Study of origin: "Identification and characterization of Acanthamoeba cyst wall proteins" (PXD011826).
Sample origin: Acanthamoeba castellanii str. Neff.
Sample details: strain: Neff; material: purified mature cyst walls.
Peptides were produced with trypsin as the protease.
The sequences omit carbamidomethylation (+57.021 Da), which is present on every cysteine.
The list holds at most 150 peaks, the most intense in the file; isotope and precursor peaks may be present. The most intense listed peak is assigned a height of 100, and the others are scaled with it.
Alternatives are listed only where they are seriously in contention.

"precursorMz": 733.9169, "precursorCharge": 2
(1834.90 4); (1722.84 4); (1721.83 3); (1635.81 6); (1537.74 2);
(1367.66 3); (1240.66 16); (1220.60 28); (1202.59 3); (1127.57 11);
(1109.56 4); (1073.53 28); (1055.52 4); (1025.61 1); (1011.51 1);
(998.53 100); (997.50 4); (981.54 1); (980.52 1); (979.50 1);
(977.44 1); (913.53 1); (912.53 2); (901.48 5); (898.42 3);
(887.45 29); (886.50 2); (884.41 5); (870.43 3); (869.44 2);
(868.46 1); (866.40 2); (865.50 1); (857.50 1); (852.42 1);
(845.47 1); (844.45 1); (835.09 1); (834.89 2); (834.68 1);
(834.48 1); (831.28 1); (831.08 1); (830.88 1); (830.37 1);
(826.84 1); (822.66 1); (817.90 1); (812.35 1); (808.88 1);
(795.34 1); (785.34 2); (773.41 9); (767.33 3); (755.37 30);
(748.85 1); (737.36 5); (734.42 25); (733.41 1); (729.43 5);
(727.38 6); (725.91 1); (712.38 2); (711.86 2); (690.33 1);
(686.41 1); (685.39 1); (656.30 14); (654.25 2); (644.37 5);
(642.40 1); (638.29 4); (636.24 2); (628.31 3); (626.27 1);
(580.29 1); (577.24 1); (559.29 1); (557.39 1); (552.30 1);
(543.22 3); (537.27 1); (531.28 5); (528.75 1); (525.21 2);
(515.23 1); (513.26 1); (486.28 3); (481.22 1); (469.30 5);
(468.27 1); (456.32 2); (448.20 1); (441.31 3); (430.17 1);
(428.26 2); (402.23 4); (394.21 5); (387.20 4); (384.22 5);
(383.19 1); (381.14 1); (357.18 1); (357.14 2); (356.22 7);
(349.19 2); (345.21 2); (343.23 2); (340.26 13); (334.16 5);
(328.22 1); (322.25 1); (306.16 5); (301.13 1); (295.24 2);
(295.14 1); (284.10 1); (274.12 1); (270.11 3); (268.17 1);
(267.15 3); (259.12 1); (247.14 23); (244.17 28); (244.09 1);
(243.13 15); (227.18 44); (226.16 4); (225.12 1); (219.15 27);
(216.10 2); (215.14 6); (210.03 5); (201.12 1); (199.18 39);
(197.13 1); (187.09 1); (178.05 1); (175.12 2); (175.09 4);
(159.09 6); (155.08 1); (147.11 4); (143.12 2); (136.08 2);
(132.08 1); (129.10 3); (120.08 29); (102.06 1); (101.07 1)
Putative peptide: LILEPGDSWLVPK [0.99]
Mods: none; Molecular formula: C70H111N15O19; Theoretical neutral mass: 1465.8181 Da; Mass error: +0.8 ppm; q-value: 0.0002; From protein: Cupin 2 domain containing protein (ACA1_069000, L8HFU0); Location: 84-96; Precursor neutral mass: 1465.819 Da; Residues whose order the peaks leave open: none
Peaks accounted for:
mz,ion
147.11,y1
244.17,y2
343.23,y3
456.32,y4
642.40,y5
729.43,y6
844.45,y7
901.48,y8
998.53,y9
1127.57,y10
1240.66,y11
227.18,b2
340.26,b3
469.30,b4
1011.51,b9
129.10,y1-H2O
226.16,y2-H2O
980.52,y9-H2O
1109.56,y10-H2O
322.25,b3-H2O
199.18,a2
441.31,a4
155.08,internal PG
197.13,internal VP
215.14,internal LE-CO
225.12,internal LE-H2O
243.13,internal LE
270.11,internal PGD
274.12,internal SW
356.22,internal ILE
357.14,internal PGDS
387.20,internal SWL
543.22,internal PGDSW
656.30,internal PGDSWL
102.06,immonium E
159.09,immonium W
Looks chimeric with: VFFWNELEGTPK [z=2] - b2 247.14, y3 345.21, b3 394.21, y4 402.23, y5 531.28, b4 580.29, y7 773.41, y8 887.45, y9 1073.53, y10 1220.60, y11 1367.66